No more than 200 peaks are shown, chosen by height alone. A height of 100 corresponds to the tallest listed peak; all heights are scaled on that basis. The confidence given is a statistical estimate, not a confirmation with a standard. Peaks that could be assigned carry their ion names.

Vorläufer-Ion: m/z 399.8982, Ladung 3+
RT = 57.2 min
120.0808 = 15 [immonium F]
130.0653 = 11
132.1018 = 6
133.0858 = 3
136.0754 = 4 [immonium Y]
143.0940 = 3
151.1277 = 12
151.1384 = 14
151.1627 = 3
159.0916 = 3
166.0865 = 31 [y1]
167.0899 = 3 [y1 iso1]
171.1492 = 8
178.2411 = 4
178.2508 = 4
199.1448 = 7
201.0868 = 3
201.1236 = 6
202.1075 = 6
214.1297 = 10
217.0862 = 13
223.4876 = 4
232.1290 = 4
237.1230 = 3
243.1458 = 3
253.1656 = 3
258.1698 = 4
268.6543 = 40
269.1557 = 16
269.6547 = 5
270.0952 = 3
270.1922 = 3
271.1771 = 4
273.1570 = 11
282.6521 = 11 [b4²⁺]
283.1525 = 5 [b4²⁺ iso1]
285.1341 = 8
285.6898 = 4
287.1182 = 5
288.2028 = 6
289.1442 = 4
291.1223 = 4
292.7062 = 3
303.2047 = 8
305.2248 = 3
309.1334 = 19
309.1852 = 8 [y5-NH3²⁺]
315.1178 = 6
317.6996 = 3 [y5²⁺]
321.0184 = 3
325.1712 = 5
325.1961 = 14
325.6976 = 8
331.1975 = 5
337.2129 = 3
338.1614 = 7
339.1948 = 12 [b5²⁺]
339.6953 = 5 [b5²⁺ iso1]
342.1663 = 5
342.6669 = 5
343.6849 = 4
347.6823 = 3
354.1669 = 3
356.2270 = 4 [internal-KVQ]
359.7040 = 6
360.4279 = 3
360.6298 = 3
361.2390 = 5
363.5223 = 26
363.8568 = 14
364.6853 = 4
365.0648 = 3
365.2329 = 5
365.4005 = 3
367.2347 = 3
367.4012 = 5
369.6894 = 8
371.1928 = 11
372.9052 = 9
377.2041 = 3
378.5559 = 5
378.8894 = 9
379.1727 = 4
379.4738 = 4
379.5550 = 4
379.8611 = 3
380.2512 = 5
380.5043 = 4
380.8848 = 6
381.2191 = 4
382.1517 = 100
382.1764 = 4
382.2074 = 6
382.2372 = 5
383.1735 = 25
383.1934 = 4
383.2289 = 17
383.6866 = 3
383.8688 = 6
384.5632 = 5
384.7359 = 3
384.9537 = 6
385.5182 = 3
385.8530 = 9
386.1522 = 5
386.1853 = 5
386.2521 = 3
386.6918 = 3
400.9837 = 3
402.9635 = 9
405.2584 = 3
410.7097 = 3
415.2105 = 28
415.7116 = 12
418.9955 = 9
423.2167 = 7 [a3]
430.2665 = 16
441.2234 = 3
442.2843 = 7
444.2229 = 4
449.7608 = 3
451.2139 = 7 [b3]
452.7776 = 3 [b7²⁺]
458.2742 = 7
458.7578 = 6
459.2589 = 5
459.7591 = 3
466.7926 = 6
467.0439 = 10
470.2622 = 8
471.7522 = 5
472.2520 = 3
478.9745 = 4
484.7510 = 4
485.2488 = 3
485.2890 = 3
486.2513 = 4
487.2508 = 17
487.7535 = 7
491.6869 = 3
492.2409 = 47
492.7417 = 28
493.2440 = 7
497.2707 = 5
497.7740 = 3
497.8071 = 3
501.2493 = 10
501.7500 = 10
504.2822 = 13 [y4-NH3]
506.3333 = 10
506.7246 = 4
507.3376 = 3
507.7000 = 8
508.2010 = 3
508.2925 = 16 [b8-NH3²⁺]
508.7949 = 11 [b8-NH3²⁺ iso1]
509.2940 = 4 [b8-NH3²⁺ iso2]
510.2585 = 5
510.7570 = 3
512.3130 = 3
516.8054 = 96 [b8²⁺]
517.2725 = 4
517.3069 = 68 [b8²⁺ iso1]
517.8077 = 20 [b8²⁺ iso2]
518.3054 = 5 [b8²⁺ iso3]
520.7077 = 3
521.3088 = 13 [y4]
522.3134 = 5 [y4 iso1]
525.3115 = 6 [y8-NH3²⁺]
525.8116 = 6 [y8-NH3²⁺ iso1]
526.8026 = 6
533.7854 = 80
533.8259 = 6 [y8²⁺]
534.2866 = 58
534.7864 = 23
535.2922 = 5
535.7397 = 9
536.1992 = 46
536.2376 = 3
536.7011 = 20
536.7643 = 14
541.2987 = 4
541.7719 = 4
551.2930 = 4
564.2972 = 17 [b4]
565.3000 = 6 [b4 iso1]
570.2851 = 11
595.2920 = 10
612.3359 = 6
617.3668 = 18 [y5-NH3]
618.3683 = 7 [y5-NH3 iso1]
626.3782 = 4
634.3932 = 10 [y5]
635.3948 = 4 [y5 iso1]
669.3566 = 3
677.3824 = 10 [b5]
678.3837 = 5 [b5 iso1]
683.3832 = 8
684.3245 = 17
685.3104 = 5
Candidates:
1. MRYLLKVQF, probability 99%
Mods: none | Precursor error: -1.0 ppm | Source protein: Poly [ADP-ribose] polymerase 2 (PARP2, Q9UGN5) | Location: 569-577 | Organism: Homo sapiens

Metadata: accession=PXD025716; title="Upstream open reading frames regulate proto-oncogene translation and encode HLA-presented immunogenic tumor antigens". Taxon: Homo sapiens. Experimental condition: material: CD34-enriched hematopoietic progenitor cells from mobilized blood; clinical group: benign (no hematological malignancy); extract: HLA class I peptides (W6/32 immunoaffinity); method: nano-LC-MS/MS, Orbitrap Fusion Lumos, CID, positive. No digest: the peptides were measured without adding a protease. Precursor fragmentation: CID.